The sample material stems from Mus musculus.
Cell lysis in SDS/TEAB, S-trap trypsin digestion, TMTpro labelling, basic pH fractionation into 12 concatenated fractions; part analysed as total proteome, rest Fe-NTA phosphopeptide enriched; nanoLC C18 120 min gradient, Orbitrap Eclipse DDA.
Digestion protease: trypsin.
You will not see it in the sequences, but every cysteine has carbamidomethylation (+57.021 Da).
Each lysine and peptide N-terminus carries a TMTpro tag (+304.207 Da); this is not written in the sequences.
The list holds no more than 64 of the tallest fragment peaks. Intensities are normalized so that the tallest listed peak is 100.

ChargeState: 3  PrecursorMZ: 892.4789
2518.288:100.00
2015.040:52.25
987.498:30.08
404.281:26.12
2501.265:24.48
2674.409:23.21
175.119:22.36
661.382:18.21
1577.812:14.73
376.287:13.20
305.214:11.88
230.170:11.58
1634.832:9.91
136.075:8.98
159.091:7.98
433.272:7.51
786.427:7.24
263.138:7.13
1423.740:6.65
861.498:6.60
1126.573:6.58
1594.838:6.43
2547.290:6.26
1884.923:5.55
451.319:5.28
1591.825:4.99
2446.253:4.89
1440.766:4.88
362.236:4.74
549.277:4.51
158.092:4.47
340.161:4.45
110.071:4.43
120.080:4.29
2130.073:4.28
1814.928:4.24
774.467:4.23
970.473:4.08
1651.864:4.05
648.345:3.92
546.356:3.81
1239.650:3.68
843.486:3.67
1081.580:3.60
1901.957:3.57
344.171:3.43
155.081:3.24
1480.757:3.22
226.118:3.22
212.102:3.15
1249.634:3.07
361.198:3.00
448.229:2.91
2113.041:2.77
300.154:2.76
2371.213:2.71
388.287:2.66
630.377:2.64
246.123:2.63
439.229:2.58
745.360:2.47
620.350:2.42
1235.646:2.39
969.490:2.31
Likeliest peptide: GALDLSYGPGPSLRPQNVTSWR
Match probability: 99%
Other candidates: nothing close
Molecular formula: C113[13C]7H188N32[15N]2O35
Monoisotopic mass: 2674.4152 Da
Cleavages seen: 15 of 21
From protein: Protein PRRC2B (Prrc2b, Q7TPM1)
Location: 189-210
Species: Mus musculus
Order taken from the database: P9-G10, P11-R14, P15-N17
Interpreted peaks: 136.075: immonium Y, 155.081: internal GP, 158.092: y1-NH3, 159.091: immonium W, 175.119: y1, 212.102: internal GPG, 226.118: internal PQ, 300.154: internal ALD, 305.214: cleaved tag, 340.161: internal PQN, 344.171: y2-NH3, 361.198: y2, 362.236: b1, 433.272: b2, 439.229: internal PQNV, 448.229: y3, 546.356: b3, 549.277: y4, 648.345: y5, 661.382: b4, 745.360: y6-NH3, 774.467: b5, 843.486: b6-H2O, 861.498: b6, 969.490: y8-H2O, 970.473: y8-NH3, 987.498: y8, 1081.580: b8, 1126.573: y9-NH3, 1235.646: b10, 1239.650: y10-NH3, 1423.740: y12-NH3, 1440.766: y12, 1480.757: y13-NH3, 1577.812: y14-NH3, 1594.838: y14, 1634.832: y15-NH3, 1651.864: y15, 1814.928: y16, 1884.923: y17-NH3, 1901.957: y17, 2015.040: y18, 2113.041: y19-NH3, 2130.073: y19